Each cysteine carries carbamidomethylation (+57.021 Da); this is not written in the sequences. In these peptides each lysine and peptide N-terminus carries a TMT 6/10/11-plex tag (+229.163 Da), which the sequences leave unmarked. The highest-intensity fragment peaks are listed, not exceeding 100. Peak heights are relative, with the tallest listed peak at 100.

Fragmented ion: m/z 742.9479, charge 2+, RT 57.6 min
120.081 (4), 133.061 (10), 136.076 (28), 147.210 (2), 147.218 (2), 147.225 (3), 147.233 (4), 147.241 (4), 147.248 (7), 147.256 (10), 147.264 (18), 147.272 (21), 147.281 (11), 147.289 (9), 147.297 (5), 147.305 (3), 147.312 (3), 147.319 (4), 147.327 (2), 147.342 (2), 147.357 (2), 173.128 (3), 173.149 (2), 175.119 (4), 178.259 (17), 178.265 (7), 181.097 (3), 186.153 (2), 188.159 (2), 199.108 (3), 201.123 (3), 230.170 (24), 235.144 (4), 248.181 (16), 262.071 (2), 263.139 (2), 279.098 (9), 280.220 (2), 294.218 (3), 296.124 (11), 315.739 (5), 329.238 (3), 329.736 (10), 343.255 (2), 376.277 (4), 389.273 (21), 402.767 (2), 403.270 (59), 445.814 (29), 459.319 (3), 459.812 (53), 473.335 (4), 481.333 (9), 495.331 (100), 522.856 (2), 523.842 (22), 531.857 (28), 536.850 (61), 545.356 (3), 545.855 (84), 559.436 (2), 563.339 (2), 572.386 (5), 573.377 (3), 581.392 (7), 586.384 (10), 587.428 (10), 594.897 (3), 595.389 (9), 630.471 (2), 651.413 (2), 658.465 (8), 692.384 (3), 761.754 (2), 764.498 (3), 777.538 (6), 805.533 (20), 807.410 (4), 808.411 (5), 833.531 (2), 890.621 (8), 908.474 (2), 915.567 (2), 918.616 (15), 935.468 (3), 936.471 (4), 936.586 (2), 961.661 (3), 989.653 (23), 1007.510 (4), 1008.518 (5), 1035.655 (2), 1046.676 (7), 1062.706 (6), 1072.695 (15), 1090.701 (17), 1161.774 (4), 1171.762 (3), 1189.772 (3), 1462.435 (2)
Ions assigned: 133.061 = y1, 296.124 = y2, 587.428 = b1, 658.465 = b2, 805.533 = b3, 918.616 = b4, 459.812 = b4^2+, 989.653 = b5, 495.331 = b5^2+, 1090.701 = b6, 545.855 = b6^2+, 1189.772 = b7, 595.389 = b7^2+, 279.098 = y2-17, 1072.695 = b6-18, 536.850 = b6-18^2+, 1171.762 = b7-18, 586.384 = b7-18^2+, 559.436 = a1, 630.471 = a2, 777.538 = a3, 890.621 = a4, 961.661 = a5, 1062.706 = a6, 1161.774 = a7, 173.128 = internal TV-28, 201.123 = internal TV, 235.144 = internal VY-28, 263.139 = internal VY, 120.081 = F immonium, 136.076 = Y immonium, 230.170 = cleaved tag
Candidate sequences:
* KAFIATVYN, 0.99
PTMs: only the fixed ones
Backbone bonds with an ion: 8 of 8
Protein match: Kinetochore protein SPC25 (Spc25, G3GU82)
Location: 218-226
Protein's organism: Cricetulus griseus
Residues the ladder does not order: none

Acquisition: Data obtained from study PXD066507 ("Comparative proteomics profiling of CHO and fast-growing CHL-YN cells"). organism=Cricetulus griseus. Experimental condition: tmt channels: CHO-K1-IgG cells, CHL-YN-IgG cells, lung tissue (triplicates); fraction: 23. The peptides come from proteins digested with trypsin. MS instrument: Orbitrap Fusion Lumos | fragmentation: HCD.